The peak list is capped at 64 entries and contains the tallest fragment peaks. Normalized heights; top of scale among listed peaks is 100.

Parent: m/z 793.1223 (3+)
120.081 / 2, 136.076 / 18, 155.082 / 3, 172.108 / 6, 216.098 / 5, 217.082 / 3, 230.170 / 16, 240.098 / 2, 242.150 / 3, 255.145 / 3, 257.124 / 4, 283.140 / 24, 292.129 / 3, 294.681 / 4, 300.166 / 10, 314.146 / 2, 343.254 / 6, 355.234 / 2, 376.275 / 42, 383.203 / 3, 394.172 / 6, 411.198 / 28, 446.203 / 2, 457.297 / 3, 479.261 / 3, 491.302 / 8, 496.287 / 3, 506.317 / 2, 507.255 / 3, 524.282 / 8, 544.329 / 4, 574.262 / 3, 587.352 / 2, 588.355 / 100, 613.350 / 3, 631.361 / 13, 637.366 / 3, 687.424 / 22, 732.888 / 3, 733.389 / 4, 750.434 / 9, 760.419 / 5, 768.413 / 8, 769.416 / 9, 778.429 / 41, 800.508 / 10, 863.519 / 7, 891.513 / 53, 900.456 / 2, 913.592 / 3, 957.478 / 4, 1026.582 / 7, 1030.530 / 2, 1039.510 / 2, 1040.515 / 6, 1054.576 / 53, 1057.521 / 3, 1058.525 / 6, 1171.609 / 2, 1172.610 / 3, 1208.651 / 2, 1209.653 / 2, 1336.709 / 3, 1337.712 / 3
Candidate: (tmt)-LNSSFIYPGQQLLVPDK(tmt)
Match probability: 99%
Lower-ranked matches: n/a
Molecular formula: C105[13C]8H179N23[15N]2O30
Calculated monoisotopic mass: 2376.3459 Da
Cleavages seen: 15 of 16
Precursor neutral mass: 2376.345 Da
Order not fixed by the main ion series: P8-G9
Ions assigned: immonium F = 120.081, immonium Y = 136.076, internal-PG = 155.082, cleaved tag = 230.170, internal-QL = 242.150, internal-QQ = 257.124, internal-PGQ = 283.140, y3++ = 294.681, internal-GQQ = 314.146, b1 = 343.254, internal-QLL = 355.234, y1 = 376.275, internal-PGQQ = 411.198, internal-YPGQ = 446.203, b2 = 457.297, y2 = 491.302, internal-PGQQL = 524.282, b3 = 544.329, y3 = 588.355, b4-H2O = 613.350, b4 = 631.361, internal-PGQQLL = 637.366, y4 = 687.424, a5 = 750.434, b5-H2O = 760.419, b5 = 778.429, y5 = 800.508, a6 = 863.519, b6 = 891.513, y6 = 913.592, a7 = 1026.582, b7 = 1054.576, b9 = 1208.651, b9 M+1 = 1209.653, b10 = 1336.709, b10 M+1 = 1337.712

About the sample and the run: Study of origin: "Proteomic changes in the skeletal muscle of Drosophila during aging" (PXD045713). The sample comes from Drosophila melanogaster. Sample details: run type: fraction series; strain: w1118; material: thorax (skeletal muscle), male; mixed conditions: age 1 week and 8 weeks; fraction: 9. The peptides come from proteins digested with trypsin. Spectra were recorded on Orbitrap Fusion using HCD fragmentation.